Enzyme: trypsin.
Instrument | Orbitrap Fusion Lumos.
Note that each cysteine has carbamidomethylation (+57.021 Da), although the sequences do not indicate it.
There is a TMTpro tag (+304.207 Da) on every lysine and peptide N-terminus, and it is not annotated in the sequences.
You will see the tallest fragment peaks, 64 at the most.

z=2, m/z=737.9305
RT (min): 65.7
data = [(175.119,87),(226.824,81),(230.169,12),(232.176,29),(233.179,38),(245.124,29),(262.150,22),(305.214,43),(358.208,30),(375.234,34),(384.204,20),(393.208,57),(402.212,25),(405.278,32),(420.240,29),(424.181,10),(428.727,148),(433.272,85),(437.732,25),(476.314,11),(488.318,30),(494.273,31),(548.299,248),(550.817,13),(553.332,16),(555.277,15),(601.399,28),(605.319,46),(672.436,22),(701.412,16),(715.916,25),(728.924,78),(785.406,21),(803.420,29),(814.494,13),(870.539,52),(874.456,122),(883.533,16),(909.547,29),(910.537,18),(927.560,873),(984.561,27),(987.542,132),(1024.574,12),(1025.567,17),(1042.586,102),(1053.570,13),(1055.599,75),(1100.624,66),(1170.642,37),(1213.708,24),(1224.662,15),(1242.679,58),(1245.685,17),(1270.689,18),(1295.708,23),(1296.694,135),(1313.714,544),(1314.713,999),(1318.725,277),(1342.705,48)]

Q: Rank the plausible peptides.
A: QDGPTALILSR
Chance of being right: 0.99
Alternatives: -

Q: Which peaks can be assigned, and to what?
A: {"y1 +R": 175.119, "y2 +S": 262.150, "y3 +L": 375.234, "y4 +I": 488.318, "y5 +L": 601.399, "y6 +A": 672.436, "y8 +PT": 870.539, "y9 +G": 927.560, "y10 +D": 1042.586, "b1 +Q": 433.272, "b2 +D": 548.299, "b3 +G": 605.319, "b5 +PT": 803.420, "b6 +A": 874.456, "b7 +L": 987.542, "b8 +I": 1100.624, "b9 +L": 1213.708, "y2-NH3": 245.124, "y3-NH3": 358.208, "y9-H2O": 909.547, "y9-NH3": 910.537, "y10-H2O": 1024.574, "y10-NH3": 1025.567, "b5-H2O": 785.406, "a1": 405.278, "p-H2O^2+": 728.924, "whole tag": 305.214}

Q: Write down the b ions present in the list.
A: b1, b2, b3, b5, b6, b7, b8 and b9.

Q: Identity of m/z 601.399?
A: That's y5 at m/z 601.399, in other words the last 5 residues (LILSR), charge 1+.